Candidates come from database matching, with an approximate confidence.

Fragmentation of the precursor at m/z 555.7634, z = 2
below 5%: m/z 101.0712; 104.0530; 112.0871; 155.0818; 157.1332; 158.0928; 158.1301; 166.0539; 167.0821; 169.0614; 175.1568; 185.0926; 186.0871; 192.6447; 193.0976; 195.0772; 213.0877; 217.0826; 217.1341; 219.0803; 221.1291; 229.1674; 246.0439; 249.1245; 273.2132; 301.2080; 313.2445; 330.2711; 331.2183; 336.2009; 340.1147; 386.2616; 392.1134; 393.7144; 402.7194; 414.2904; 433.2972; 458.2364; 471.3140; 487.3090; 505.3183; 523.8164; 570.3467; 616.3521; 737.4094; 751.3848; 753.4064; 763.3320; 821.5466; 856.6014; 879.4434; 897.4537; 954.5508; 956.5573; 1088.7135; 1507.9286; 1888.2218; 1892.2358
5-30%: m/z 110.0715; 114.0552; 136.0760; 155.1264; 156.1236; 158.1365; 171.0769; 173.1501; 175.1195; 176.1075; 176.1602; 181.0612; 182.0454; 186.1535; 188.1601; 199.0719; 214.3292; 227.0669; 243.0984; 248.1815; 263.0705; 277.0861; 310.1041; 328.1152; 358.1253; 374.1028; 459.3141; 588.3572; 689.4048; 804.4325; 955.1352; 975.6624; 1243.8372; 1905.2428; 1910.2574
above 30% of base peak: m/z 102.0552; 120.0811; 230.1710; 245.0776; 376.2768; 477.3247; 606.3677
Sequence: [+42.0106]-AEDM[+15.9949]ETK[+229.1629] [almost certain]
PTMs: acetylation on the N-terminus, oxidation on M4 and a TMT 6/10/11-plex tag on K7; Chemical formula: C42[13C]4H76N9[15N]O19S; Theoretical neutral mass: 1109.5113 Da; Mass error: +0.8 ppm; Matched intensity: 49%; Backbone bonds with an ion: 6 of 6; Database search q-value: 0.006; Source protein: Cytochrome c oxidase subunit 6B1 (COX6B1, P14854); Residues: 2-8; Protein's organism: Homo sapiens; Measured neutral mass: 1109.512 Da; Residues whose order the peaks leave open: none
Marked peaks:
376.28	y1 +K[+229.1629]
477.32	y2 +T
606.37	y3 +E
753.41	y4 +M[+15.9949]
114.06	b1 +[+42.0106]-A
243.10	b2 +E
358.13	b3 +D
459.31	y2-H2O
588.36	y3-H2O
689.40	y4-CH4SO
804.43	y5-CH4SO
340.11	b3-H2O
374.10	internal-EDM[+15.9949]-H2O
392.11	internal-EDM[+15.9949]
102.06	imm E
104.05	imm M
230.17	tag ion

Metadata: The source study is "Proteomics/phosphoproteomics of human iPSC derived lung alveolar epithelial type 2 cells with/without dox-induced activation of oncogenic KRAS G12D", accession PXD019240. Origin (species): Homo sapiens. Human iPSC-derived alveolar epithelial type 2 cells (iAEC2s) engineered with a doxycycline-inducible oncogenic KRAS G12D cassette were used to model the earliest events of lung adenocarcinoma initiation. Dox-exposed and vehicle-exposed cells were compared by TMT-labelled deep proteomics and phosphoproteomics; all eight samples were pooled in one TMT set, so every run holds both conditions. The enzyme used for digestion was trypsin. The mass spectrometer used for acquisition was Q Exactive HF-X. Note that fragments of known charge are reported as if singly charged.